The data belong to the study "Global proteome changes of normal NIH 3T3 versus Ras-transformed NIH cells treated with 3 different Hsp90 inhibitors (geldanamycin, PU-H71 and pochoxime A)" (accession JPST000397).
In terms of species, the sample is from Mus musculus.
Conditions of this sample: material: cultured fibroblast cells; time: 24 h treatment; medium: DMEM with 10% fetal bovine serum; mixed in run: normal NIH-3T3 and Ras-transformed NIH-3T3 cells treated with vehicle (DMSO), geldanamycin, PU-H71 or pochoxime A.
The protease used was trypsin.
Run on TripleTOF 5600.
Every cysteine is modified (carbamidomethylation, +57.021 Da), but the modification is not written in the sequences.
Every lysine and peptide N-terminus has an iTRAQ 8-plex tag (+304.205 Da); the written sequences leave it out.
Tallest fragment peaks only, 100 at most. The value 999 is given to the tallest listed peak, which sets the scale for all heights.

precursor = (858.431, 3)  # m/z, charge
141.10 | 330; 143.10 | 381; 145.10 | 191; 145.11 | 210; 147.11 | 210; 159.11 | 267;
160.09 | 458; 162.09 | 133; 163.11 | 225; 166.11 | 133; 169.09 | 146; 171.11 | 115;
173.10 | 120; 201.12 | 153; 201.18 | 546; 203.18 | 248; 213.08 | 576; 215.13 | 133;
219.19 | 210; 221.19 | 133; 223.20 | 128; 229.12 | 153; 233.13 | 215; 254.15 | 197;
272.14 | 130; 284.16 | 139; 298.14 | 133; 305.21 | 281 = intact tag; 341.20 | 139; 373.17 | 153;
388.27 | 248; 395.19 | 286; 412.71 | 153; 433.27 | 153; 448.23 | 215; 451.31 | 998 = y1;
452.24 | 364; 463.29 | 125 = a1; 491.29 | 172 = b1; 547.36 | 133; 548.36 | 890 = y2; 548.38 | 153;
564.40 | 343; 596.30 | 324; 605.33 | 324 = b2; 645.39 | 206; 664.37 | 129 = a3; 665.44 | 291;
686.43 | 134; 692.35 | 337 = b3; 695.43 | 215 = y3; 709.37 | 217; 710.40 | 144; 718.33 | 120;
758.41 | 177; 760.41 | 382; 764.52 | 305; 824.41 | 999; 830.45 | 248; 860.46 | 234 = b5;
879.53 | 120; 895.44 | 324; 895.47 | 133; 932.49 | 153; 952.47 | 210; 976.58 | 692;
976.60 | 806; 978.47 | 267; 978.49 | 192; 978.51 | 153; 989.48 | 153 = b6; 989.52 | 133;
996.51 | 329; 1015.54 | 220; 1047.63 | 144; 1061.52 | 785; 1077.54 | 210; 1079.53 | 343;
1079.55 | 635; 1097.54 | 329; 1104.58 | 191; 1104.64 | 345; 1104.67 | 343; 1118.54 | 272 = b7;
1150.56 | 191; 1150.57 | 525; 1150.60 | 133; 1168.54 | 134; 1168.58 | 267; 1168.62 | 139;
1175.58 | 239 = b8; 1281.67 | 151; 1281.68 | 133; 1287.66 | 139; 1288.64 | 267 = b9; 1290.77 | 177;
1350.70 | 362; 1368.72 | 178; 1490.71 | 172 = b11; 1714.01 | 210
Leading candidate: WNSPAEEGLSDCEVFPK (0.99)
Mods: only the fixed ones; Elemental formula: C100[13C]14H173N27[15N]2O36S; Calculated monoisotopic mass: 2572.2729 Da; Cleavages seen: 12 of 16; Source protein: Heat shock 70 kDa protein 4 (Hspa4, Q61316); Measured neutral mass: 2572.271 Da; Residues whose order the peaks leave open: P4-A5, S10-D11, C12-V14